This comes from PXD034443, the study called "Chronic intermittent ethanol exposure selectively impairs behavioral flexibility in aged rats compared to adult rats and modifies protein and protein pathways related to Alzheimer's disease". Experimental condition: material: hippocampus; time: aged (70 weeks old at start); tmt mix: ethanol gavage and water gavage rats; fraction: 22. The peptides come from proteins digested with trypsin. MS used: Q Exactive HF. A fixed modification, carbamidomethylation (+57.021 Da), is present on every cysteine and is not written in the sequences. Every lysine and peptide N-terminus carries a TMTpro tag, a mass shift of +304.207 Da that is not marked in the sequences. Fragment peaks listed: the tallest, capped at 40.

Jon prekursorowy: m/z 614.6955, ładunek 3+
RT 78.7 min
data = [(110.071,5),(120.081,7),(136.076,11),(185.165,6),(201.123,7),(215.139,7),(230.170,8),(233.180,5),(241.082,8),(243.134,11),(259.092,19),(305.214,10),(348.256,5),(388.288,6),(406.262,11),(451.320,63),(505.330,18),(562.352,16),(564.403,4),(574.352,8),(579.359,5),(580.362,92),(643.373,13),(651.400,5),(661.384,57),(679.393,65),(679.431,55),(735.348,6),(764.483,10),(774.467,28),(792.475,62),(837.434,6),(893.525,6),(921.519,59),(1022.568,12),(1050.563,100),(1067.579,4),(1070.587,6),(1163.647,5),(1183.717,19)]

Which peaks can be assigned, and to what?
y1 451.320
y2 580.362
y3 679.431
b1 406.262
b2 505.330
b4 679.393
b5 792.475
b6 921.519
b7 1050.563
b8 1163.647
y2-H2O 562.352
b3-H2O 574.352
b4-H2O 661.384
b5-H2O 774.467
a4 651.400
a5 764.483
a6 893.525
a7 1022.568
internal SL 201.123
internal LE-CO 215.139
internal EE-H2O 241.082
internal LE 243.134
internal EE 259.092
intact tag 305.214

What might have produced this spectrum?
TVSSLEEIVEK
Certainty: near certain, 99%

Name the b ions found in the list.
b1, b2, b4, b5, b6, b7 and b8.

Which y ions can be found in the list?
y1, y2 and y3.